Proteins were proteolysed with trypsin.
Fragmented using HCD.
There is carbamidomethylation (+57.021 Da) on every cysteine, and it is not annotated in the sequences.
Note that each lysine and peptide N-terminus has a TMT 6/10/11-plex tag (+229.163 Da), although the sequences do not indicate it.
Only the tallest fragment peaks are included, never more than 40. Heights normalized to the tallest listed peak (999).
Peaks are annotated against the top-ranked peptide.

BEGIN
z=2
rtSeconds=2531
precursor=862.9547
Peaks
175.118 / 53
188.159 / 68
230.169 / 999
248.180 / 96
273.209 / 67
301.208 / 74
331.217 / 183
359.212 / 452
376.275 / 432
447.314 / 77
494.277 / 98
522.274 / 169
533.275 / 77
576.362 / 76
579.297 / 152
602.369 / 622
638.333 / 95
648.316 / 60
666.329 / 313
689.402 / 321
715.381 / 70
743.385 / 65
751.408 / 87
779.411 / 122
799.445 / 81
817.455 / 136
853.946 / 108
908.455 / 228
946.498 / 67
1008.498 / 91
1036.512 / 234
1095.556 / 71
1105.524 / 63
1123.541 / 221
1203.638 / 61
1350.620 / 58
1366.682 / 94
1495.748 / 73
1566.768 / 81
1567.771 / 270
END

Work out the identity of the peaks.
y1+ 376.275, y3+ 602.369, y4+ 689.402, y5+ 817.455, y6+ 946.498, y9+ 1203.638, b1+ 359.212, b2+ 522.274, b3+ 579.297, b4+ 666.329, b5+ 779.411, b6+ 908.455, b7+ 1036.512, b8+ 1123.541, y5-H2O+ 799.445, b4-H2O+ 648.316, b8-H2O+ 1105.524, a1+ 331.217, a2+ 494.277, a4+ 638.333, precursor-H2O++ 853.946, tag ion 230.169

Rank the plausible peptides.
EYGSLEQSPEK - very high, 99%